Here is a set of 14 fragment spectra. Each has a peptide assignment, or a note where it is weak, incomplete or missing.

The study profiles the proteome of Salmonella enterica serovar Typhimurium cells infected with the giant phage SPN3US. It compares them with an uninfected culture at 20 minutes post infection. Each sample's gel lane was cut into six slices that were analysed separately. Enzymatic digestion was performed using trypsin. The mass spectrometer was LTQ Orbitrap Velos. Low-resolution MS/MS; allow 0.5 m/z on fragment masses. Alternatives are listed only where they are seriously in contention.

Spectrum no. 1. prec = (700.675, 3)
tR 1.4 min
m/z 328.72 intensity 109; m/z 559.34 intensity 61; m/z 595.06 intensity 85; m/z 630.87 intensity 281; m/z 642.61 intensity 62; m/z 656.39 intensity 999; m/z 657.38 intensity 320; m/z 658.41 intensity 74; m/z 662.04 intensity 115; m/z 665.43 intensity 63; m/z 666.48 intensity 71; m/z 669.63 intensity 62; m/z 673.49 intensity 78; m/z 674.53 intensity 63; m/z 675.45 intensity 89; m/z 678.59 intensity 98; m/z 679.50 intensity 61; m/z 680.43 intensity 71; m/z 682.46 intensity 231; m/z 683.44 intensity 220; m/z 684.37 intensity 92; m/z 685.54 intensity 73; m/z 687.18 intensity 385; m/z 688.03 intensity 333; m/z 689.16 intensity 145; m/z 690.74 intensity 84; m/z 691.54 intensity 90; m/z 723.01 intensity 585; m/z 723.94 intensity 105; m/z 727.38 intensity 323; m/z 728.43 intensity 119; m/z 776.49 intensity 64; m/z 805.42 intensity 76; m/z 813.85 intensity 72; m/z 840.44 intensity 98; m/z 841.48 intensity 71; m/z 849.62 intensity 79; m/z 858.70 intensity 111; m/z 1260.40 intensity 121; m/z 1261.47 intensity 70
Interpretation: GPVDN(deam)DGFSAVEAIAPGVIDR
Est. probability: 0.75
Peak annotations:
559.34  y5
656.39  y6
727.38  y7
840.44  y8
595.06  b12²⁺
1260.40  b13
630.87  b13²⁺
687.18  b14²⁺
849.62  b18²⁺
328.72  y6²⁺ or b7²⁺
723.01  y14²⁺ or b15²⁺
657.38  y6 M+1
728.43  y7 M+1
1261.47  b13 M+1

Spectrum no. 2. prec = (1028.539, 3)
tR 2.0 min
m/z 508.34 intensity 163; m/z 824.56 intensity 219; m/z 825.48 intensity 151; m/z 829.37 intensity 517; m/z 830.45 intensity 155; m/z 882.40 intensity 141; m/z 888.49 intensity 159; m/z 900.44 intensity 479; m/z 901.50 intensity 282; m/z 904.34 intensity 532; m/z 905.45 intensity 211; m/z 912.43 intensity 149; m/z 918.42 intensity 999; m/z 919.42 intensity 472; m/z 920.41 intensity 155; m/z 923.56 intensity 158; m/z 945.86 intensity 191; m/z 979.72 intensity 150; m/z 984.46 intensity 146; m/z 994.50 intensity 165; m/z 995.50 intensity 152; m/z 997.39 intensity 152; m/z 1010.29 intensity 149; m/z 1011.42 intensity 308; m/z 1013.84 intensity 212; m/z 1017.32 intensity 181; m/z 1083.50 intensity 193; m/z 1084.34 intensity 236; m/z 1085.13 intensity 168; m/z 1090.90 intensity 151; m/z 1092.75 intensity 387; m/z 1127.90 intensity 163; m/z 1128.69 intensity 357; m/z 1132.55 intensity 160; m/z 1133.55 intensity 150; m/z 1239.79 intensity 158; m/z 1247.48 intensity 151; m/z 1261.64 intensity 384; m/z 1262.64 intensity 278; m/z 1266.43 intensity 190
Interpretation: unknown

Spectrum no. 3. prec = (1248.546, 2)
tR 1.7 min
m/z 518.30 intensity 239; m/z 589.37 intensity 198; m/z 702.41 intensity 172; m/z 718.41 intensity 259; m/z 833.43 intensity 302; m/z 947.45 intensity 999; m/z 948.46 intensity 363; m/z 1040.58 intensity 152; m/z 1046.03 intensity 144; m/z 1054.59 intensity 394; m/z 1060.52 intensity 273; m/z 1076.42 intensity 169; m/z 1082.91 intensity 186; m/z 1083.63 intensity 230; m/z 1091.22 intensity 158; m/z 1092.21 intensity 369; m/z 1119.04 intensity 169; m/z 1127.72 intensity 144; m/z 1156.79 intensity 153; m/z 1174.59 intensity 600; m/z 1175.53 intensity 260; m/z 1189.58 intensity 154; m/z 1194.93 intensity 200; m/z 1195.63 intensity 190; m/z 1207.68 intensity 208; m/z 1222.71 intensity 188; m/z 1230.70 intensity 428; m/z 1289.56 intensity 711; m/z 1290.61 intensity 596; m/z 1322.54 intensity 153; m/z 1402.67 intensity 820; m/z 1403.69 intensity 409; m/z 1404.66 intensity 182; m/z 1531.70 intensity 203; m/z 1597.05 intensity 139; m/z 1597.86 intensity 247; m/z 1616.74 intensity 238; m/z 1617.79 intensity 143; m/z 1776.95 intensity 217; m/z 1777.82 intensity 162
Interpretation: ELAGW(diox)MC(cam)DVLDNINDEATIER
Est. probability: 0.50
Next best: ELAGWM(diox)C(cam)DVLDNINDEATIER, 0.40
The peaks do not settle the modification site.
Peak annotations for the first candidate:
518.30  y4
718.41  y6
833.43  y7
947.45  y8
1060.52  y9
1174.59  y10
1289.56  y11
1402.67  y12
1616.74  y14
1776.95  y15
1092.21  y18²⁺
1127.72  y19²⁺
1207.68  b10
1322.54  b11
1054.59  y17-H2O²⁺
1076.42  b9-H2O
1189.58  b10-H2O
1531.70  b13-H2O
589.37  y5 or b5
948.46  y8 M+1
1175.53  y10 M+1
1290.61  y11 M+1
1403.69  y12 M+1
1617.79  y14 M+1
1777.82  y15 M+1

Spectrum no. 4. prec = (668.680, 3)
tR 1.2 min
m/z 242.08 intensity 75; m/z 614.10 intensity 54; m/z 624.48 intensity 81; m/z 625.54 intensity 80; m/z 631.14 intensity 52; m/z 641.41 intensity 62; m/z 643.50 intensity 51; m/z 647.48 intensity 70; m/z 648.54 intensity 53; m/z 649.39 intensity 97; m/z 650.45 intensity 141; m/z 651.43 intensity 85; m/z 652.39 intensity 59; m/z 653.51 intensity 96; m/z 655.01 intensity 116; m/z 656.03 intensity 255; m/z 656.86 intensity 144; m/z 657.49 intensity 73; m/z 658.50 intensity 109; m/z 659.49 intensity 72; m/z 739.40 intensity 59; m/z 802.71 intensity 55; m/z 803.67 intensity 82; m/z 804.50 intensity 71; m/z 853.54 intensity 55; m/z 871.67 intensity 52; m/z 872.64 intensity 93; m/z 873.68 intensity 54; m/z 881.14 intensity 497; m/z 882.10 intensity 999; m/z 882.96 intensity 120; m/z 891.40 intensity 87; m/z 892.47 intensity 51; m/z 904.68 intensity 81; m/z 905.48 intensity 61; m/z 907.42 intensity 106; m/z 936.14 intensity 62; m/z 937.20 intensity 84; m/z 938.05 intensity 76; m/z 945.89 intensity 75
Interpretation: IQGVETELKVP(ox)FNEAWK
Est. probability: 0.20
Next best: IQGVETELKVPFNEAW(ox)K, 0.15
The peaks do not settle the modification site.
Peak annotations for the first candidate:
647.48  y5
907.42  y7
624.48  y10²⁺
803.67  y13²⁺
882.10  y15²⁺
945.89  y16²⁺
631.14  y16³⁺
242.08  b2
937.20  y16-H2O²⁺

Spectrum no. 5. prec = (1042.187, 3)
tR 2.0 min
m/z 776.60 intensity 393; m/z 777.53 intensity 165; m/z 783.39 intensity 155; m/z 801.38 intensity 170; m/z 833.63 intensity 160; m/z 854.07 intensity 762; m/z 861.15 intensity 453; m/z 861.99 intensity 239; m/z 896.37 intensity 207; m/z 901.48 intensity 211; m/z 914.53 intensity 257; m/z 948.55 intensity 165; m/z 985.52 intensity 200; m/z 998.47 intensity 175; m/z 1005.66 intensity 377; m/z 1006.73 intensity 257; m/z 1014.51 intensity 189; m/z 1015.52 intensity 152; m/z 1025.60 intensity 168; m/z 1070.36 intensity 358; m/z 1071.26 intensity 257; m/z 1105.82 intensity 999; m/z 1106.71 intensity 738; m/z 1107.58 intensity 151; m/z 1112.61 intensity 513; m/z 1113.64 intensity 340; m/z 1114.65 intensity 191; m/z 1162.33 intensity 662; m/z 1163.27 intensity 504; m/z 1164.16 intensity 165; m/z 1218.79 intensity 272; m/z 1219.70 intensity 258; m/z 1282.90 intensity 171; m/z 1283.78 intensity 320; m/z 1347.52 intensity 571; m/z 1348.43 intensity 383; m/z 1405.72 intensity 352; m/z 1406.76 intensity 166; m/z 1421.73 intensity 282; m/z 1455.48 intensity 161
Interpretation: SETIEQLIAEDETLDANELGEILHAIEK isolated at M+1
Est. probability: 0.65
Next best: SETIEQLIAEDETLDAN(deam)ELGEILHAIEK, 0.15
A deamidated peptide is hard to tell from a heavier isotope of the unmodified one.
Peak annotations for the first candidate:
776.60  y14²⁺
1005.66  y18²⁺
1070.36  y19²⁺
1105.82  y20²⁺
1162.33  y21²⁺
1218.79  y22²⁺
1282.90  y23²⁺
1347.52  y24²⁺
801.38  b7
914.53  b8
985.52  b9
783.39  b7-H2O

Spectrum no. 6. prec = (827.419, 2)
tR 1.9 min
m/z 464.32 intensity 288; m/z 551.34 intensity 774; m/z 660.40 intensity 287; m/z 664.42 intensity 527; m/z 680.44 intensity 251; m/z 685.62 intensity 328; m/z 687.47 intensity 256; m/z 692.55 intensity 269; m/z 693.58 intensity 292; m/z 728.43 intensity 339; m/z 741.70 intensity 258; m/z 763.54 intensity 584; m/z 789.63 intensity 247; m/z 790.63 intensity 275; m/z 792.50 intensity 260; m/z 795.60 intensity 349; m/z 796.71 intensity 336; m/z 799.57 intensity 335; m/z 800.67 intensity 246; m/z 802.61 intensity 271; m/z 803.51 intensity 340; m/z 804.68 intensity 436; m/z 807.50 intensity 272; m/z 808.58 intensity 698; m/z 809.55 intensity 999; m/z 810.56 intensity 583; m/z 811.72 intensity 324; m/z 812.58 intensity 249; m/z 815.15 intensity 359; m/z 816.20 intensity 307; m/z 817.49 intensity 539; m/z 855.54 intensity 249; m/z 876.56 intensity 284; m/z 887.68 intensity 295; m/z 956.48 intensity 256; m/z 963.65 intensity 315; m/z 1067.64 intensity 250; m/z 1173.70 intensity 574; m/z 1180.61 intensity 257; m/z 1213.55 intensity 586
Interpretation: EM(diox)TSPLSLVISAFAR
Est. probability: 0.85
Calculated mass: 1652.8444 Da
Share of listed intensity explained: 22%
Bonds covered: 7 of 14
Peak annotations:
464.32  y4
551.34  y5
664.42  y6
763.54  y7
876.56  y8
963.65  y9
1173.70  y11

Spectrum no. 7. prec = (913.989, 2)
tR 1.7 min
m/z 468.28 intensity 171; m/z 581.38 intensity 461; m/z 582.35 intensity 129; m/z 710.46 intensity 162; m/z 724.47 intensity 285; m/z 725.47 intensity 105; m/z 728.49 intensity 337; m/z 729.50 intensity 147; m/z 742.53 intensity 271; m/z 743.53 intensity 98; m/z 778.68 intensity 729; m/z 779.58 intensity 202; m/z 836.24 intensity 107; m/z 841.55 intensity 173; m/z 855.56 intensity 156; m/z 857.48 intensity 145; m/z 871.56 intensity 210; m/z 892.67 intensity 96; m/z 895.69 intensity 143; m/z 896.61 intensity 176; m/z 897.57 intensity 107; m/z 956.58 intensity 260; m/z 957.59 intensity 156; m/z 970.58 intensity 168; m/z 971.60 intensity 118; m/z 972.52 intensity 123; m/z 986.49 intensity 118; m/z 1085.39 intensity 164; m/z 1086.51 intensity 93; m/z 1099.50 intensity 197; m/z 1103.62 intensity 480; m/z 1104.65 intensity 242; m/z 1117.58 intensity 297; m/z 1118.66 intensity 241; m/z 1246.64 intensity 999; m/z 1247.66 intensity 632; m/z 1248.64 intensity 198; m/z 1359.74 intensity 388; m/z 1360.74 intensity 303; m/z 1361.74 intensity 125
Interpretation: VGDPVIE(me)FDLPLLEEK
Est. probability: 0.55
Next best: VGDPVIEFDLPLLE(me)EK, 0.15; VGDPVIEFDLPLLEE(me)K, 0.15
The peaks do not settle the modification site.
Peak annotations for the first candidate:
728.49  y6
841.55  y7
956.58  y8
1103.62  y9
1246.64  y10
1359.74  y11
778.68  y13²⁺
836.24  y14²⁺
468.28  b5
581.38  b6
724.47  b7
871.56  b8
986.49  b9
1099.50  b10
710.46  y6-H2O
582.35  b6 M+1
725.47  b7 M+1
729.50  y6 M+1
957.59  y8 M+1
1104.65  y9 M+1
1247.66  y10 M+1
1360.74  y11 M+1

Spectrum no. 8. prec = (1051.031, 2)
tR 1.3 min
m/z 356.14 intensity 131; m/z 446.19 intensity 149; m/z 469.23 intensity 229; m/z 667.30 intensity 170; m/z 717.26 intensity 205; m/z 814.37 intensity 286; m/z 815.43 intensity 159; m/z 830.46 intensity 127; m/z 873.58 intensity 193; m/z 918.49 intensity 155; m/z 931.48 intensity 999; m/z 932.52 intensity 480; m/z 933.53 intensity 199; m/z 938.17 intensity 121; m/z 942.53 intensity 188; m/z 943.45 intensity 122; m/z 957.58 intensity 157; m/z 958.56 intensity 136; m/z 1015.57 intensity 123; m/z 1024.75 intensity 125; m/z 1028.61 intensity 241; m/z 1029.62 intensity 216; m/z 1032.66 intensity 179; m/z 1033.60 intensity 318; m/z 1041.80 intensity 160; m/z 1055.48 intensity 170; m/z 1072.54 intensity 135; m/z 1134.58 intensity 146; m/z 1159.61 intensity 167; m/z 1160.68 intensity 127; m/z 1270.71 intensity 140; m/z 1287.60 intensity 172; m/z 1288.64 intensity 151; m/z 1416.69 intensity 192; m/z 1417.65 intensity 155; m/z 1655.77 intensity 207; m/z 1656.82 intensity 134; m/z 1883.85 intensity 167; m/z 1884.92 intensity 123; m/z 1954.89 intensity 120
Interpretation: (+26)-ISELSEEQIDTLRDEVAK
Est. probability: 0.90
Calculated mass: 2100.0586 Da
Share of listed intensity explained: 71%
Bonds covered: 13 of 17
Peak annotations:
446.19  y4
717.26  y6
830.46  y7
931.48  y8
1159.61  y10
1287.60  y11
1416.69  y12
873.58  y15²⁺
938.17  y16²⁺
356.14  b3
469.23  b4
814.37  b7
1055.48  b9
1655.77  b14
1883.85  b16
1954.89  b17
1270.71  y11-NH3
667.30  b6-H2O
942.53  b8 or b16²⁺
1041.80  prec-H2O²⁺
815.43  b7 M+1
932.52  y8 M+1
1160.68  y10 M+1
1288.64  y11 M+1
1417.65  y12 M+1
1656.82  b14 M+1
1884.92  b16 M+1

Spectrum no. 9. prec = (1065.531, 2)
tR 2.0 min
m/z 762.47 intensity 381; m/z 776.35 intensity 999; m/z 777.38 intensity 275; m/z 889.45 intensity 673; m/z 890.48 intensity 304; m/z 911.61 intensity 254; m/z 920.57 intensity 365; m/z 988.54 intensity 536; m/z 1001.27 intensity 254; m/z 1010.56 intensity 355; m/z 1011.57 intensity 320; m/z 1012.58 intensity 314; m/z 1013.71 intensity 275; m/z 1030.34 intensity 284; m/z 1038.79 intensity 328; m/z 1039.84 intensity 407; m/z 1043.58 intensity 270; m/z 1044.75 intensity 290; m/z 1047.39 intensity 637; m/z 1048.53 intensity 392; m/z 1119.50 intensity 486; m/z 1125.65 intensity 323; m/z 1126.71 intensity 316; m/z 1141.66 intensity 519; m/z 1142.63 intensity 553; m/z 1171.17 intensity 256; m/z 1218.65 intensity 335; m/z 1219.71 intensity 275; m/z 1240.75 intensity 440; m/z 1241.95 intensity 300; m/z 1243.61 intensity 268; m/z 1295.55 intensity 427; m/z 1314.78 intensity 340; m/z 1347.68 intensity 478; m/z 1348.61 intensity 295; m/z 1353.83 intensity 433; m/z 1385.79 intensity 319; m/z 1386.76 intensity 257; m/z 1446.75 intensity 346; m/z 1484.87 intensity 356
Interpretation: VVNVGDVVEVMVLDIDEER isolated at M+1
Est. probability: 0.85
Next best: VVN(deam)VGDVVEVMVLDIDEER, 0.05
A deamidated peptide is hard to tell from a heavier isotope of the unmodified one.
Calculated mass: 2128.0722 Da
Share of listed intensity explained: 48%
Bonds covered: 7 of 18
Peak annotations for the first candidate:
776.35  y6
889.45  y7
988.54  y8
1119.50  y9
1218.65  y10
1347.68  y11
1446.75  y12
911.61  b9
1010.56  b10
1141.66  b11
1240.75  b12
1353.83  b13
777.38  y6 M+1
890.48  y7 M+1
1219.71  y10 M+1
1241.95  b12 M+1
1348.61  y11 M+1

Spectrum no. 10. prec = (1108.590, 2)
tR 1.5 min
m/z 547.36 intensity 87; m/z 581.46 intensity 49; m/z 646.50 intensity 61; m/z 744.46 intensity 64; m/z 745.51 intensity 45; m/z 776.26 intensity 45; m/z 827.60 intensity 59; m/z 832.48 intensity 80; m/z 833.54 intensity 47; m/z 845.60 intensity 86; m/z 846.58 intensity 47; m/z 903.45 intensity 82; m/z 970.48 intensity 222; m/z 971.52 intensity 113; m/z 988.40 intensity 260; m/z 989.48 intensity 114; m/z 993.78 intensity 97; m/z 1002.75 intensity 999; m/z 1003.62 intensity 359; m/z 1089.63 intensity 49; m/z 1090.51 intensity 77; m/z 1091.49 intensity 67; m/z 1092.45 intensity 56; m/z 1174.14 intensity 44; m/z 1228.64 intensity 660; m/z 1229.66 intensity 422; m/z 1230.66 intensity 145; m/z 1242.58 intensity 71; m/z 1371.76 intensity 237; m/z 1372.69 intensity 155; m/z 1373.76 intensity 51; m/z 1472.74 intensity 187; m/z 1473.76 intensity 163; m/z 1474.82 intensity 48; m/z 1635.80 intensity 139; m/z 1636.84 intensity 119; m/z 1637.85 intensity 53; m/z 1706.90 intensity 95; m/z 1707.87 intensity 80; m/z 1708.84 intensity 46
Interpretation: VIPSIAYTE(me)PEVAWVGLTEK
Est. probability: 0.90
Calculated mass: 2215.1776 Da
Share of listed intensity explained: 80%
Bonds covered: 9 of 19
Peak annotations:
547.36  y5
646.50  y6
832.48  y7
903.45  y8
1228.64  y11
1371.76  y12
1472.74  y13
1635.80  y14
1706.90  y15
581.46  b6
744.46  b7
845.60  b8
988.40  b9
993.78  y18-H2O²⁺
827.60  b8-H2O
970.48  b9-H2O
1002.75  y18²⁺ or y9
833.54  y7 M+1
846.58  b8 M+1
971.52  b9-H2O M+1
989.48  b9 M+1
1229.66  y11 M+1
1372.69  y12 M+1
1473.76  y13 M+1
1636.84  y14 M+1
1707.87  y15 M+1

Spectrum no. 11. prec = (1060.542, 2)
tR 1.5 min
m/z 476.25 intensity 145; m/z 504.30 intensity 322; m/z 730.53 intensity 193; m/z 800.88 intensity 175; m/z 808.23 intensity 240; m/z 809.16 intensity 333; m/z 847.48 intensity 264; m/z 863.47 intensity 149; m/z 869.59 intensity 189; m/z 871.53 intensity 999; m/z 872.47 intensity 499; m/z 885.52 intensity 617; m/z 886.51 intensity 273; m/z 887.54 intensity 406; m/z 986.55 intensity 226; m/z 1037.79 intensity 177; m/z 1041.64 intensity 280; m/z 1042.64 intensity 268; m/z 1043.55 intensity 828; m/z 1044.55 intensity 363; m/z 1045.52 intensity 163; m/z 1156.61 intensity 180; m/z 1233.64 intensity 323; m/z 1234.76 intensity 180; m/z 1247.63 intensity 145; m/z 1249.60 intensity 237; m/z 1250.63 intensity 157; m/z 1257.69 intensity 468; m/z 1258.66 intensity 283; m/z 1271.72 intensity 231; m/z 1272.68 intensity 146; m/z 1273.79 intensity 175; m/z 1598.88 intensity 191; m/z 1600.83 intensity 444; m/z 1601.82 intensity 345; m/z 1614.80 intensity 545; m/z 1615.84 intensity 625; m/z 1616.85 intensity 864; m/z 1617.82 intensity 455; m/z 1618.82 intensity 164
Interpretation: EGAFVP(ox)FVTLGDPGIEQSLK
Est. probability: 0.35
Peak annotations:
871.53  y8
986.55  y9
1043.55  y10
1156.61  y11
1257.69  y12
1616.85  y15
809.16  y15²⁺
504.30  b5
863.47  b8
1249.60  b12
1598.88  y15-H2O
476.25  a5
872.47  y8 M+1
1044.55  y10 M+1
1250.63  b12 M+1
1258.66  y12 M+1
1617.82  y15 M+1

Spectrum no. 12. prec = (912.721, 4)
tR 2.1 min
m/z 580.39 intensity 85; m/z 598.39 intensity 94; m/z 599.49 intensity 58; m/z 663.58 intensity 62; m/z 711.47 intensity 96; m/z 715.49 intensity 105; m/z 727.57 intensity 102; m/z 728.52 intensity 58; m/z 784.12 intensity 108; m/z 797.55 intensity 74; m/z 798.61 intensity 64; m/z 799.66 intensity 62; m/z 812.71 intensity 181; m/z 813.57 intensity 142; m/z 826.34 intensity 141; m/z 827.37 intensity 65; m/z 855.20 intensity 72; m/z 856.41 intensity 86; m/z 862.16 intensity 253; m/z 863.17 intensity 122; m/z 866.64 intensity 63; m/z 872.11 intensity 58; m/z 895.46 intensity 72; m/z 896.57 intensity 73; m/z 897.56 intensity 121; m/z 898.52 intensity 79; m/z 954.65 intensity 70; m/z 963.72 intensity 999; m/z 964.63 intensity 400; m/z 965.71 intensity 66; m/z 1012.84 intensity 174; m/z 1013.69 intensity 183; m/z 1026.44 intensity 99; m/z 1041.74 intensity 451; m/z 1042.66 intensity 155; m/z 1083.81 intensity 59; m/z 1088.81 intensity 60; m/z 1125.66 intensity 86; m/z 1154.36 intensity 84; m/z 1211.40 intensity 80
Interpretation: (ac)-IIDTLIDAGADALELGVPFSDPLADGPTIQNANLR
Est. probability: 0.35
Peak annotations:
715.49  y6
1026.44  y9
1083.81  y10
963.72  y18²⁺
1041.74  y20²⁺
598.39  b5
711.47  b6
826.34  b7
897.56  b8
727.57  b14²⁺
784.12  b15²⁺
812.71  b16²⁺
862.16  b17²⁺
580.39  b5-H2O
827.37  b7 M+1
898.52  b8 M+1

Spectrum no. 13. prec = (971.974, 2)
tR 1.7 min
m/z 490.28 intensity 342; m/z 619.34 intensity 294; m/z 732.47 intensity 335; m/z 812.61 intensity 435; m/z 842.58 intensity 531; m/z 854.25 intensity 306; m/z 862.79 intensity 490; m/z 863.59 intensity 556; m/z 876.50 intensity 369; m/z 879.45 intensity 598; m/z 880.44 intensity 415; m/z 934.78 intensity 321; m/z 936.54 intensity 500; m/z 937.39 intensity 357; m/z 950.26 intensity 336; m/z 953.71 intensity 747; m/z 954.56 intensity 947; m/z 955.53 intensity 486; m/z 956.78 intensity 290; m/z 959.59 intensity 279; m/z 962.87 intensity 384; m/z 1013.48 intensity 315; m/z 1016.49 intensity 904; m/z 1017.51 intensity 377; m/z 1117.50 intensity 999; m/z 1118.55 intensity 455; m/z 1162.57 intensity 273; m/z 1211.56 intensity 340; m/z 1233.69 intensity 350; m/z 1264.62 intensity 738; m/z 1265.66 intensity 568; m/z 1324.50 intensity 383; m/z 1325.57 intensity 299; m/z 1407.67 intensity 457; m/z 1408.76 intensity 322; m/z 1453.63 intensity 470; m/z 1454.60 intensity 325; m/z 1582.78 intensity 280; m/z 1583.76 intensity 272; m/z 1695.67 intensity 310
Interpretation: AFTSEE(me)FTHFLEELTK
Est. probability: 0.85
Calculated mass: 1941.9360 Da
Share of listed intensity explained: 61%
Bonds covered: 12 of 15
Peak annotations:
490.28  y4
619.34  y5
732.47  y6
879.45  y7
1016.49  y8
1117.50  y9
1264.62  y10
1407.67  y11
812.61  y13²⁺
936.54  y15²⁺
1211.56  b10
1324.50  b11
1453.63  b12
1582.78  b13
1695.67  b14
962.87  prec-H2O²⁺
880.44  y7 M+1
1017.51  y8 M+1
1118.55  y9 M+1
1265.66  y10 M+1
1325.57  b11 M+1
1408.76  y11 M+1
1454.60  b12 M+1
1583.76  b13 M+1

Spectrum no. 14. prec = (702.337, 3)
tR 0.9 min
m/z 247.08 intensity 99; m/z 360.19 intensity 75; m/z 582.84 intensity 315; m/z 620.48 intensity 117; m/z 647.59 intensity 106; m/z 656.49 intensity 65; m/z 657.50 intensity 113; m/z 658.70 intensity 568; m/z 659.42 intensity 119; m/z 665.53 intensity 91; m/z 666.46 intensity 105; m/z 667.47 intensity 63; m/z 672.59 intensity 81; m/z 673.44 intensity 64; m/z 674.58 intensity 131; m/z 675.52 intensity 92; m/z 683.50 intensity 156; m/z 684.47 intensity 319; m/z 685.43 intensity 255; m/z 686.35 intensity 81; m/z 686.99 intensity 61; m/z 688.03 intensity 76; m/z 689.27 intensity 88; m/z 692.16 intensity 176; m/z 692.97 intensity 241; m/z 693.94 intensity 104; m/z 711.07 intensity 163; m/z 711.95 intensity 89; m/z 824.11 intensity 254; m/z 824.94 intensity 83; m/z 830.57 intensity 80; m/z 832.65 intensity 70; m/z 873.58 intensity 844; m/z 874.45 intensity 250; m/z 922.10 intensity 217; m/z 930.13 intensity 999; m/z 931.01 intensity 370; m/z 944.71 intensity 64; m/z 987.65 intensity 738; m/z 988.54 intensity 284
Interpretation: VYAGNEHNHAAQ(deam)QPQVLDI
Est. probability: 0.40
Next best: VYAGNEHNHAAQQ(deam)PQVLDI, 0.15; VYAGN(deam)EHNHAAQQPQVLDI, 0.15; VYAGNEHN(deam)HAAQQPQVLDI, 0.10
The peaks do not settle the modification site.
Peak annotations for the first candidate:
247.08  y2
360.19  y3
684.47  y6
922.10  y17²⁺
647.59  b12²⁺
824.11  b15²⁺
873.58  b16²⁺
930.13  b17²⁺
620.48  b17³⁺
987.65  b18²⁺
658.70  b18³⁺
666.46  y6-H2O
582.84  b11²⁺ or b16³⁺